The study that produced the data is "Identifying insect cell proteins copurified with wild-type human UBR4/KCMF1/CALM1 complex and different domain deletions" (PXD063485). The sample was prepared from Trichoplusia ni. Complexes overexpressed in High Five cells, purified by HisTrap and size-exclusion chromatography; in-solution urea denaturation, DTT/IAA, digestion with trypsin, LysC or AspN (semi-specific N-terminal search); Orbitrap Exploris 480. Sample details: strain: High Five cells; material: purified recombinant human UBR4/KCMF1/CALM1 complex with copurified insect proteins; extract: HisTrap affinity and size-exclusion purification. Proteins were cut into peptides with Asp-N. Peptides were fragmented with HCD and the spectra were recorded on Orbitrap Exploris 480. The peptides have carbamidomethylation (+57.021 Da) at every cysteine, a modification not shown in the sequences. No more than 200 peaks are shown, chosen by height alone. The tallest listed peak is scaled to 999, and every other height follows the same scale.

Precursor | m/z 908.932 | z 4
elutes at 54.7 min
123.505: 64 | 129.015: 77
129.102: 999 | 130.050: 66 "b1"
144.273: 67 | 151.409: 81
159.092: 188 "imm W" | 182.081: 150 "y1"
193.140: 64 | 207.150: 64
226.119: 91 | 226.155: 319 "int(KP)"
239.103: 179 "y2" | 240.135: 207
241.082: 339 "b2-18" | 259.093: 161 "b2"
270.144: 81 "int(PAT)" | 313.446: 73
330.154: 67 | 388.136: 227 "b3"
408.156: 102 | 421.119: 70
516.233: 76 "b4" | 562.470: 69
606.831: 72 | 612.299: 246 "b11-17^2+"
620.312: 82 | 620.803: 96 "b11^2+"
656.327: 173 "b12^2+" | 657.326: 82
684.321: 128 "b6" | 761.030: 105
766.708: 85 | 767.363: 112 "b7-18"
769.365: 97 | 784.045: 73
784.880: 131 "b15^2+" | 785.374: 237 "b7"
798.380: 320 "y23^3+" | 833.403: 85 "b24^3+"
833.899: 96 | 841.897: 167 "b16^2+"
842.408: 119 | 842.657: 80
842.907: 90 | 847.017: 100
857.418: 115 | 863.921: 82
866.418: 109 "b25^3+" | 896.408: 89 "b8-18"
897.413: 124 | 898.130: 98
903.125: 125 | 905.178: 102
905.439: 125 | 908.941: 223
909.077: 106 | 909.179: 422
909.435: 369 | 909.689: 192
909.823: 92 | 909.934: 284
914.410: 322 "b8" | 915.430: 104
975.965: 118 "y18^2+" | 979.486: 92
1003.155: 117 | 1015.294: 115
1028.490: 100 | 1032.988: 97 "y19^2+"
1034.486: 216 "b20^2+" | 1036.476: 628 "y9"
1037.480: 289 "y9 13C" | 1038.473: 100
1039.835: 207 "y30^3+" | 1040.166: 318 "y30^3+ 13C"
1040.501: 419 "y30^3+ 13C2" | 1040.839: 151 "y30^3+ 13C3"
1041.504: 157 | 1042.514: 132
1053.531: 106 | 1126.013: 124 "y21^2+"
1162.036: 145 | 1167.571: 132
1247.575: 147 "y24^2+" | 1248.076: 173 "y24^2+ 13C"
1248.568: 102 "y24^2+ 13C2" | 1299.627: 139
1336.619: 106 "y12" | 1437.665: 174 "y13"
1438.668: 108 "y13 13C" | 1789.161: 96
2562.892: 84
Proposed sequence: [+42.0106]-SEEKPATEPKTAAADNPSSNKTSNVPKEGEAWGY
Conf.: near certain
Could also be: nothing close
Calculated mass: 3631.6914 Da
Share of listed intensity explained: 50%
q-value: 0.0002
Source protein: Mitochondrial inner membrane protease ATP23 (LOC113491678, A0A7E5V8G6)
Location: 2-35
Taxon: Trichoplusia ni
Precursor neutral mass: 3631.699 Da
Stretches of unproven order: P5-A6, P9-K10, A14-D15, P17-N20, S23-N24, P26-W32